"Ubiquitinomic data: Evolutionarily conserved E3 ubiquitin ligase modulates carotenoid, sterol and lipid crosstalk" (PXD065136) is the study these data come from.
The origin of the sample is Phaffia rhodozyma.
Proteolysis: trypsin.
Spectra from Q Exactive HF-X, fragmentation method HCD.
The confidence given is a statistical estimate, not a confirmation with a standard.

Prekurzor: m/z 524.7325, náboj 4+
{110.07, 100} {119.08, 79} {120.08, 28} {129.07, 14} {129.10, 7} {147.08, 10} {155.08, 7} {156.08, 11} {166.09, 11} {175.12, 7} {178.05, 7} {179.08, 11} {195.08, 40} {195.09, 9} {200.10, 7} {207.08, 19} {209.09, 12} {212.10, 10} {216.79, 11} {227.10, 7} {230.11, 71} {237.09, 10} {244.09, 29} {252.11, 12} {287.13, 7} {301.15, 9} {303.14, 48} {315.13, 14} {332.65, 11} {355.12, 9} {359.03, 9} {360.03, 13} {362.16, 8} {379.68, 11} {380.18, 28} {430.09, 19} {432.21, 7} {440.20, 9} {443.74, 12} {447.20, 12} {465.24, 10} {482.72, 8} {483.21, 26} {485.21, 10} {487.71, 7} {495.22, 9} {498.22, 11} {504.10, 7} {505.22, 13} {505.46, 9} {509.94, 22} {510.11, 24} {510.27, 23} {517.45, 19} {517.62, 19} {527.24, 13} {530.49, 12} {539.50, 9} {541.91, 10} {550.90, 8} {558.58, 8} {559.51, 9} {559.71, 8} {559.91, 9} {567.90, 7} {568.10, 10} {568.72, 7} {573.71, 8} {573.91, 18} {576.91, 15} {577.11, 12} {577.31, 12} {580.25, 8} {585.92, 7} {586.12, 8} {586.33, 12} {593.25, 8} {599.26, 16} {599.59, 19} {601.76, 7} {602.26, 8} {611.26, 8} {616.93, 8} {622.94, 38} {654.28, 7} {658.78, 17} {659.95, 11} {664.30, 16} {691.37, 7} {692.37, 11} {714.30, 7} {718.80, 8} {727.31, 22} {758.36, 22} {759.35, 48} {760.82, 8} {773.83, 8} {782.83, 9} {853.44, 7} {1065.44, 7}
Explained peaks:
110.07	immonium H
230.11	b2
303.14	y2
622.94	y17^3
244.09	internal-AGD
120.08	immonium F
727.31	y12^2
599.59	y16^3 iso1
658.78	y11^2
599.26	y16^3
664.30	y5
315.13	internal-AGDA
527.24	y4
447.20	y7^2
166.09	y1
332.65	y5^2
212.10	b2-H2O
541.91	y14^3
485.21	y12^3
440.20	y3
301.15	b3
580.25	y15^3
718.80	y12-NH3^2
593.25	b12-H2O^2
602.26	b12^2
362.16	internal-HSH
1065.44	y9
601.76	y10^2
Top hit: TQAGDAVHNHGDTQHSHHF
Confidence in the match: 0.99
Not ruled out: nothing close
Formula: C87H122N32O30 | Error: +0.2 ppm | Bonds covered: 14 of 18 | Neutral mass: 2094.901 Da | Cleavage: one end was not made by the enzyme | Residues the ladder does not order: T1-Q2, A6-V7, G11-D12, T13-Q14